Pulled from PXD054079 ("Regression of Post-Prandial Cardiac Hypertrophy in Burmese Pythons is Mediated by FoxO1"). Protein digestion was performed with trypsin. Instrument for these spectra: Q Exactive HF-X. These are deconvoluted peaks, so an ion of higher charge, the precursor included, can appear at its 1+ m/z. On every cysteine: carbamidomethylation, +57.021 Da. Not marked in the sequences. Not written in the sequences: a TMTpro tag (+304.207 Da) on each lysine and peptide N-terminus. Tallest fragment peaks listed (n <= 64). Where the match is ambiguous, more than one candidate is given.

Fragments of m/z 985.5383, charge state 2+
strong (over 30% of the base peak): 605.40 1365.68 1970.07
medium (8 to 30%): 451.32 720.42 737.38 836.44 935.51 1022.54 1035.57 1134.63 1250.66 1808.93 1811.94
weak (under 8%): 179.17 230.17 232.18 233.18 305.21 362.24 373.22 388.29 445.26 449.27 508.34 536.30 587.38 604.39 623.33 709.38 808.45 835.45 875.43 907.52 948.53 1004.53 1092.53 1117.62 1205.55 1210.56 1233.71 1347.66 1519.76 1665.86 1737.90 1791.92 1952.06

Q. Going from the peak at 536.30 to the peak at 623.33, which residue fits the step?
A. The residue matching the gap of 87.03 is serine (S), residue mass 87.03.

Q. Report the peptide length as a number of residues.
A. It contains 14 residues.

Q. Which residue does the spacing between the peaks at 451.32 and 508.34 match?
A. It works out to 57.02, which fits glycine (G) (residue mass 57.02).

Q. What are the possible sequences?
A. GSSSNVVSLDDPGK 0.99

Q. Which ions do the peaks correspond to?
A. 605.40 = y3, 1970.07 = precursor, 1365.68 = b11, 836.44 = b6, 935.51 = b7, 737.38 = b5, 1250.66 = b10, 1035.57 = y7, 720.42 = y4, 1134.63 = y8, 451.32 = y1, 1022.54 = b8, 808.45 = a6, 835.45 = y5, 305.21 = cleaved tag, 948.53 = y6, 1117.62 = b9-H2O, 362.24 = b1, 449.27 = b2, 536.30 = b3, 508.34 = y2, 623.33 = b4, 1004.53 = b8-H2O, 907.52 = a7, 1233.71 = y9, 709.38 = y11-NH3++, 587.38 = y3-H2O, 1519.76 = b13